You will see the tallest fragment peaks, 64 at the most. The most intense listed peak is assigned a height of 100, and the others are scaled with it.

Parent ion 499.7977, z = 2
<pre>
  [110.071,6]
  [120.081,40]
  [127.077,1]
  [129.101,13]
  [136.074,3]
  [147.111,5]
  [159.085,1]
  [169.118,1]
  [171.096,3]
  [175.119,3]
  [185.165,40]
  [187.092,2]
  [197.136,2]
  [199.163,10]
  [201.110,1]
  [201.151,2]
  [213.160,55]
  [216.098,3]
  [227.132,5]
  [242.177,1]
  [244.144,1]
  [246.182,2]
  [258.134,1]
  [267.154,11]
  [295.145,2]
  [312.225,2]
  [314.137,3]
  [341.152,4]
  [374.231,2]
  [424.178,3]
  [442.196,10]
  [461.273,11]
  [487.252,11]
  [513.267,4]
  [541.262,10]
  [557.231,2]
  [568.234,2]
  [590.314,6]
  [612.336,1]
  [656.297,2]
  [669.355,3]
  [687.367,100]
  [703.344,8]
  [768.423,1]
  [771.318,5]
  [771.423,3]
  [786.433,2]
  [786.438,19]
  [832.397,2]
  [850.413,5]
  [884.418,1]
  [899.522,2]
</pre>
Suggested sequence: VLVPESQVK
Match probability: 99%
Theoretical neutral mass: 997.5808 Da
Precursor error: +0.1 ppm
Share of listed intensity explained: 65%
Bond coverage: 7 of 8
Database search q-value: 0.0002
Peaks accounted for: y1 +K (147.111), y2 +V (246.182), y4 +SQ (461.273), y5 +E (590.314), y6 +P (687.367), y7 +V (786.438), y8 +L (899.522), b2 +VL (213.160), b3 +V (312.225), y1-18 (129.101), y6-18 (669.355), y7-18 (768.423), a2 (185.165), int(SQ) (216.098), int(PES) (314.137), int(PESQ) (442.196), int(PESQV) (541.262)

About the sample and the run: Protein cleavage by trypsin.